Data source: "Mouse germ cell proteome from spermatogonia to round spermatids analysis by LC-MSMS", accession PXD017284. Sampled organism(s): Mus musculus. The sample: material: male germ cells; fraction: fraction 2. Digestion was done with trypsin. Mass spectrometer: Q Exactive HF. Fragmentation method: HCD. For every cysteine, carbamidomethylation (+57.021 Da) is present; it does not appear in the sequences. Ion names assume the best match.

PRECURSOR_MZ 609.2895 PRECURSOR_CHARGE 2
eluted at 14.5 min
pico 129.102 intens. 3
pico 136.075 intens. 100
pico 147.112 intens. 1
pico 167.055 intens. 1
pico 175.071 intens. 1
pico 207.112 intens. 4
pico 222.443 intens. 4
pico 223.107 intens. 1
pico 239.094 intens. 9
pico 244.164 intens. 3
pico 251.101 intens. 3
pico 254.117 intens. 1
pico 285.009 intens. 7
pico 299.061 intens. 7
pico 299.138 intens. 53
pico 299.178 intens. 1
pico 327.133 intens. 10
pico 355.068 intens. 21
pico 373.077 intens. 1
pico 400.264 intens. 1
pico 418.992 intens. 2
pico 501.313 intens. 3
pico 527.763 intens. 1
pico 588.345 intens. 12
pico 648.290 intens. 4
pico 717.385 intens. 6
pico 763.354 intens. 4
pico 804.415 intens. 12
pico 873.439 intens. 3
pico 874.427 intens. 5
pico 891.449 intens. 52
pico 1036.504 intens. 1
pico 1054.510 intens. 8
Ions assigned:
147.112,y1+ +K
244.164,y2+ +P
400.264,y3+ +R
501.313,y4+ +T
588.345,y5+ +S
717.385,y6+ +E
804.415,y7+ +S
891.449,y8+ +S
1054.510,y9+ +Y
527.763,y9++
327.133,b2+ +YY
129.102,y1-H2O+
873.439,y8-H2O+
874.427,y8-NH3+
1036.504,y9-H2O+
299.138,a2+
175.071,SS internal
223.107,YS-CO internal
251.101,YS internal
136.075,Imm-Y
Proposed sequence: YYSSESTRPK
Assignment confidence: very high, 99%
Competing matches: nothing close
Modifications: none | Molecular formula: C53H80N14O19 | Monoisotopic mass: 1216.5724 Da | Intensity explained: 81% | Bond coverage: 9 of 9 | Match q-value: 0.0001 | Source protein: Structural maintenance of chromosomes protein 6 (Smc6, Q924W5) | Taxon: Mus musculus | Residues whose order the peaks leave open: none